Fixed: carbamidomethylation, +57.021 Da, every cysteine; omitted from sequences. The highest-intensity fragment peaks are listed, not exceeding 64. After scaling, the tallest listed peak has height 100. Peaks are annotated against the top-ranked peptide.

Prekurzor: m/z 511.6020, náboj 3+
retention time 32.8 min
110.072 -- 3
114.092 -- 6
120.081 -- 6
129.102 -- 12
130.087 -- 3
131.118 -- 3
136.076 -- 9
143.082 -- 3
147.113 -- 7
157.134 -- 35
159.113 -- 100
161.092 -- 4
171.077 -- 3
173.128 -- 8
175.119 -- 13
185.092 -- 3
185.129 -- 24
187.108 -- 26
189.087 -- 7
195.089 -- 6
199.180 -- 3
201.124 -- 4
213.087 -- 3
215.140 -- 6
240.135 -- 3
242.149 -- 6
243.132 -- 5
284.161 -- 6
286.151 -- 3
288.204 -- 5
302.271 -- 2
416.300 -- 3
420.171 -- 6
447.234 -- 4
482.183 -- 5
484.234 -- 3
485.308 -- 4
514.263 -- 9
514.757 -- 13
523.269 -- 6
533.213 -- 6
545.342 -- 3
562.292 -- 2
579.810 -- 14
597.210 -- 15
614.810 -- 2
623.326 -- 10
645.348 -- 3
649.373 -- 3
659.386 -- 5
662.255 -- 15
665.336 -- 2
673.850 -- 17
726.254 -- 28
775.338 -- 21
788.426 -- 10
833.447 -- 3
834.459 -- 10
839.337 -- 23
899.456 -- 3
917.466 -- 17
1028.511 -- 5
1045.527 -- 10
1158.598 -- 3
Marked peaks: {"175.12": "y1", "288.20": "y2", "416.30": "y3", "545.34": "y4", "659.39": "y5", "788.43": "y6", "917.47": "y7", "1045.53": "y8", "523.27": "y8^2", "579.81": "y9^2", "623.33": "y10^2", "673.85": "y11^2", "187.11": "b2", "899.46": "y7-18", "1028.51": "y8-17", "514.26": "y8-18^2", "514.76": "y8-17^2", "614.81": "y10-17^2", "665.34": "y11-17^2", "159.11": "a2", "161.09": "internal TS-28", "171.08": "internal TS-18", "173.13": "internal VT-28", "189.09": "internal TS", "201.12": "internal VT", "242.15": "internal LQ"}
First choice: SVTSLQEENEKLR, 0.99
Modified residues: none; Calculated mass: 1531.7842 Da; Explained intensity: 50%; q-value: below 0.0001; Protein match: Aureochrome 3 (AUR3, D8LT99); Taxon: Ectocarpus siliculosus; Observed mass: 1531.784 Da
Another precursor seems to contribute: ALLEDCM[+15.9949]R (2+, m/z 512.23): b2 185.13, y3 482.18, y4 597.21, y5 726.25, y6 839.34

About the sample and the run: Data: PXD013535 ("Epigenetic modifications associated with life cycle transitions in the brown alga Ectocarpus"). Sample species: Ectocarpus siliculosus. Sample details: strain: Ec32; material: histones from isolated nuclei; extract: acid-extracted histones, SDS-PAGE gel band, protease digest. Protease used: trypsin. Instrument: Q Exactive HF-X; fragmentation: HCD.